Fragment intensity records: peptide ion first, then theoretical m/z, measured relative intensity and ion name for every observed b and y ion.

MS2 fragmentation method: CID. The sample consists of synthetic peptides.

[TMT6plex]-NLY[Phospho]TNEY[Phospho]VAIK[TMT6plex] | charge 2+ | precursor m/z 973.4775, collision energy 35
344.213/14 (b1)
376.276/70 (y1)
457.297/19 (b2)
489.360/26 (y2)
560.397/34 (y3)
659.465/19 (y4)
700.327/27 (b3)
801.375/16 (b4)
902.495/20 (y5)
915.417/100 (b5)
1031.538/4 (y6)
1044.460/17 (b6)
1145.581/13 (y7)
1246.628/27 (y8)
1287.490/14 (b7)
1386.558/22 (b8)
1457.595/20 (b9)
1489.658/10 (y9)
1570.679/42 (b10)
1602.742/8 (y10)

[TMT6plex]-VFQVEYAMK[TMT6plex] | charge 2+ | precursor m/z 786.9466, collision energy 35
329.239/47 (b1)
376.276/38 (y1)
476.307/41 (b2)
507.316/45 (y2)
578.353/52 (y3)
604.366/78 (b3)
622.831/1 (y8++)
703.434/57 (b4)
741.417/71 (y4)
832.477/69 (b5)
870.459/80 (y5)
969.528/57 (y6)
995.540/36 (b6)
1066.577/49 (b7)
1097.586/33 (y7)
1197.618/27 (b8)
1244.655/100 (y8)

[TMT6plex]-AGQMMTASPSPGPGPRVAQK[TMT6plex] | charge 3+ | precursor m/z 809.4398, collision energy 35
301.207/13 (b1)
358.229/13 (b2)
376.276/20 (y1)
464.301/5 (y6++)
486.287/48 (b3)
492.811/2 (y7++)
504.334/12 (y2)
541.338/16 (y8++)
569.848/4 (y9++)
575.371/23 (y3)
617.328/46 (b4)
618.375/84 (y10++)
661.891/10 (y11++)
674.440/22 (y4)
710.417/100 (y12++)
748.368/36 (b5)
753.933/75 (y13++)
789.452/39 (y14++)
830.541/5 (y5)
839.976/63 (y15++)
849.416/30 (b6)
876.940/10 (b16++)
905.496/71 (y16++)
920.453/40 (b7)
926.474/6 (b17++)
927.594/6 (y6)
961.993/14 (b18++)
971.016/71 (y17++)
984.615/4 (y7)
1007.485/59 (b8)
1026.022/28 (b19++)
1035.045/40 (y18++)
1063.556/81 (y19++)
1081.668/11 (y8)
1104.538/2 (b9)
1138.689/11 (y9)
1191.570/30 (b10)
1235.742/16 (y10)
1322.774/5 (y11)
1345.644/6 (b12)
1419.827/17 (y12)
1506.859/7 (y13)
1577.896/4 (y14)
1678.944/2 (y15)
1809.984/1 (y16)

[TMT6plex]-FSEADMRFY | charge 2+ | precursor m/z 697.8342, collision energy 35
377.239/3 (b1)
464.271/2 (b2)
533.763/12 (b7++)
593.313/9 (b3)
607.297/4 (b8++)
616.291/100 (y4)
664.350/3 (b4)
779.377/93 (b5)
802.355/3 (y6)
910.418/2 (b6)
1018.430/4 (y8)

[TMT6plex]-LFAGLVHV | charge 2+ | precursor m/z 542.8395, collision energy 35
255.145/24 (y2)
343.254/3 (b1)
354.214/4 (y3)
484.300/100 (b7++)
490.323/1 (b2)
524.319/2 (y5)
561.360/1 (b3)
618.381/4 (b4)
731.465/21 (b5)
742.425/1 (y7)
830.534/89 (b6)

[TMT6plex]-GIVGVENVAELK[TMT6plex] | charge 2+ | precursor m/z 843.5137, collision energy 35
287.192/32 (b1)
376.276/49 (y1)
400.276/64 (b2)
489.360/84 (y2)
499.344/60 (b3)
556.366/54 (b4)
618.402/35 (y3)
655.434/40 (b5)
689.440/79 (y4)
784.477/39 (b6)
788.508/30 (y5)
898.520/45 (b7)
902.551/43 (y6)
997.588/59 (b8)
1031.593/67 (y7)
1068.625/31 (b9)
1130.662/21 (y8)
1187.683/100 (y9)
1197.668/70 (b10)
1286.752/49 (y10)
1310.752/34 (b11)
1399.836/9 (y11)

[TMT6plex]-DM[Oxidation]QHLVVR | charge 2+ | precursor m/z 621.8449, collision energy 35
175.119/8 (y1)
274.187/16 (y2)
345.197/100 (b1)
373.256/18 (y3)
376.232/6 (y6++)
379.179/34 (b4++)
435.721/56 (b5++)
485.255/59 (b6++)
486.340/18 (y4)
492.233/11 (b2)
534.789/38 (b7++)
623.399/5 (y5)
751.457/23 (y6)
757.350/19 (b4)
870.434/25 (b5)
898.493/75 (y7)
969.503/29 (b6)
1068.571/65 (b7)

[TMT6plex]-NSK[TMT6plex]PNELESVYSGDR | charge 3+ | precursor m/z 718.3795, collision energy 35
344.213/5 (b1)
347.167/2 (y3)
394.755/24 (b3++)
431.245/4 (b2)
434.199/4 (y4)
443.282/2 (b4++)
500.303/20 (b5++)
564.824/63 (b6++)
597.263/13 (y5)
621.366/22 (b7++)
634.791/2 (y11++)
683.318/43 (y12++)
685.888/66 (b8++)
696.331/21 (y6)
729.404/30 (b9++)
778.938/17 (b10++)
783.363/28 (y7)
788.503/7 (b3)
860.470/21 (b11++)
861.947/7 (y13++)
903.986/12 (b12++)
905.463/10 (y14++)
912.406/16 (y8)
932.496/3 (b13++)
990.010/100 (b14++)
999.599/89 (b5)
1025.490/17 (y9)
1128.641/1 (b6)
1154.532/4 (y10)
1241.725/1 (b7)
1268.575/1 (y11)
1365.628/14 (y12)

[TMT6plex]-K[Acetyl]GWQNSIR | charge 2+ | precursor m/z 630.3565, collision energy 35
288.203/6 (y2)
375.235/6 (y3)
386.221/7 (b4++)
400.276/44 (b1)
443.243/7 (b5++)
457.297/20 (b2)
486.759/23 (b6++)
489.278/10 (y4)
543.301/1 (b7++)
617.337/10 (y5)
643.377/29 (b3)
771.435/49 (b4)
803.416/14 (y6)
860.437/100 (y7)
885.478/29 (b5)
972.510/38 (b6)
1085.594/31 (b7)